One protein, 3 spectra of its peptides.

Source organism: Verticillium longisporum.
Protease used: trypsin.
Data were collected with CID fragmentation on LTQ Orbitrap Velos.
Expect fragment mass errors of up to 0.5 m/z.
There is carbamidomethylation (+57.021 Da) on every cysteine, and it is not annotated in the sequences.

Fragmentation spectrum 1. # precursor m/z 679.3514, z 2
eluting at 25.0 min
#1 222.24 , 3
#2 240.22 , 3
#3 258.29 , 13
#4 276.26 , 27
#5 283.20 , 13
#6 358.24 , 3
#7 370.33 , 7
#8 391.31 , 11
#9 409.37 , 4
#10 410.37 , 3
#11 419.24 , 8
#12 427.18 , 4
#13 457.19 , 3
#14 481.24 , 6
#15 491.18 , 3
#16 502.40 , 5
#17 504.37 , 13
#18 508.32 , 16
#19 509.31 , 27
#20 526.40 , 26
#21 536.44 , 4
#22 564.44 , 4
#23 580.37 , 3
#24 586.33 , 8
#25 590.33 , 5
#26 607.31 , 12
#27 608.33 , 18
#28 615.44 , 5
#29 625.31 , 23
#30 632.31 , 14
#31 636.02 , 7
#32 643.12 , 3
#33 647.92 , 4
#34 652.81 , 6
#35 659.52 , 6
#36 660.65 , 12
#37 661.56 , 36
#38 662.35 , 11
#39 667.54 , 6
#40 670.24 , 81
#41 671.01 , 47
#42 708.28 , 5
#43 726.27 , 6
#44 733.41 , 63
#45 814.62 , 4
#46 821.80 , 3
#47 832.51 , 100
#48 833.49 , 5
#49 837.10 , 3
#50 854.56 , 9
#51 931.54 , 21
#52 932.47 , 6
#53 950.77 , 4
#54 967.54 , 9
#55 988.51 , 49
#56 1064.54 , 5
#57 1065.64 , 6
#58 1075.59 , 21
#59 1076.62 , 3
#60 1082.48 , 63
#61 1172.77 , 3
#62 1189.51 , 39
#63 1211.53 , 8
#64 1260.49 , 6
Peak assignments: 276.26: y2; 391.31: y3; 504.37: y4; 632.31: y5; 733.41: y6; 832.51: y7; 931.54: y8; 988.51: y9; 1075.59: y10; 1189.51: y11; 283.20: b3; 370.33: b4; 427.18: b5; 526.40: b6; 625.31: b7; 726.27: b8; 854.56: b9; 967.54: b10; 1082.48: b11; 1211.53: b12; 508.32: b6-H2O; 509.31: b6-NH3; 607.31: b7-H2O; 608.33: b7-NH3; 1064.54: b11-H2O; 1065.64: b11-NH3; 670.24: p-H2O 2+; 833.49: y7 13C; 932.47: y8 13C; 1076.62: y10 13C
Proposed peptides:
#1 PANSGVVTQLDEK	confident

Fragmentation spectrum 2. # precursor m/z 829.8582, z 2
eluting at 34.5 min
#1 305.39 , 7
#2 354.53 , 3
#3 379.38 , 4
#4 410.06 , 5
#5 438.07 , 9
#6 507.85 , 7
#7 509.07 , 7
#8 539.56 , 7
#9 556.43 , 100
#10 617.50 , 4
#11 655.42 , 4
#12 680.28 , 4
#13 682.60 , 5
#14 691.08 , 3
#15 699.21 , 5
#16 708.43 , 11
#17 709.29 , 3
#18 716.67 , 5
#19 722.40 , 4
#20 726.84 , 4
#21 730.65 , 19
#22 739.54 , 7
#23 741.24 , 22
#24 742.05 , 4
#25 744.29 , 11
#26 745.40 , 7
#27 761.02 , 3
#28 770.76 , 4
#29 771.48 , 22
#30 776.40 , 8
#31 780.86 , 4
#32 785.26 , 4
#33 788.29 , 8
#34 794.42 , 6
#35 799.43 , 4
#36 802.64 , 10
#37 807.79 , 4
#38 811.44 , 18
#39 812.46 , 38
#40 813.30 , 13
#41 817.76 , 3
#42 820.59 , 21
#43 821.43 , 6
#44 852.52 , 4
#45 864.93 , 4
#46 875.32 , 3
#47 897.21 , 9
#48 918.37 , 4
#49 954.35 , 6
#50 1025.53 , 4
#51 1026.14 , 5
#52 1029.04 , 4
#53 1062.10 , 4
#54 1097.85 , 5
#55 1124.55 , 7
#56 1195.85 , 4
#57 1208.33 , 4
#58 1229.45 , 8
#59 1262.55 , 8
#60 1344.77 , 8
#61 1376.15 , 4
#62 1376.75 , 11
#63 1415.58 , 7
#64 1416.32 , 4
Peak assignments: 897.21: y7; 1025.53: y9; 1229.45: y11; 1344.77: y12; 1415.58: y13; 708.43: y13 2+; 1262.55: b12; 1376.75: b13; 744.29: b8-H2O; 820.59: p-H2O 2+
Proposed peptides:
#1 NEADGFGAYHTVNTY	confident

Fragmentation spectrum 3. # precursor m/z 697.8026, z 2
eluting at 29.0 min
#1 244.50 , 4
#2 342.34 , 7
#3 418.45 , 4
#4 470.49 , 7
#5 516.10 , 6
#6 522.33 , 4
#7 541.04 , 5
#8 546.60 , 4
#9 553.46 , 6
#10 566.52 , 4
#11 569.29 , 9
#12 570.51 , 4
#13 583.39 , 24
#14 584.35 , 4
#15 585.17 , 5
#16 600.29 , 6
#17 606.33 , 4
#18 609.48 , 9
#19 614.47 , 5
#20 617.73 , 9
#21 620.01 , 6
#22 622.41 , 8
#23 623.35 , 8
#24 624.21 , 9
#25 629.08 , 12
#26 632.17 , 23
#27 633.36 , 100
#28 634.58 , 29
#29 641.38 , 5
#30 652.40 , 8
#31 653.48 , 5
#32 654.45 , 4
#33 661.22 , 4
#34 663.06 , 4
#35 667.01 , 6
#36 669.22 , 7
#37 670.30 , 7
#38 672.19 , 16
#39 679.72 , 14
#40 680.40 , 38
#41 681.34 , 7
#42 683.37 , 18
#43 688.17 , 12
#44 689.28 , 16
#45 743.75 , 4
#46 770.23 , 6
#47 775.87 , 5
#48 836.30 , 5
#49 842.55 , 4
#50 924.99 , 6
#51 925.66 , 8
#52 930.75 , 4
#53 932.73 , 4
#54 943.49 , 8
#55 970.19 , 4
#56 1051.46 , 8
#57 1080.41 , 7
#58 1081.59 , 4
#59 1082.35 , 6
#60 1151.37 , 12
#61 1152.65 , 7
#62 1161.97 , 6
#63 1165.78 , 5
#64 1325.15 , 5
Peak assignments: 470.49: y4; 633.36: y5; 541.04: y10 2+; 1151.37: y11; 925.66: b9; 632.17: b12 2+ or y12-H2O 2+; 689.28: p-H2O 2+
Proposed peptides:
#1 NEADGFGAYHTVN	probable

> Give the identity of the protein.
Carboxylic ester hydrolase (BN1708_010255, A0A0G4KPQ8).

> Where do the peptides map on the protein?
NEADGFGAYHTVN (424-436), NEADGFGAYHTVNTY (424-438), PANSGVVTQLDEK (533-545).

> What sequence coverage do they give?
28/560 residues (5%).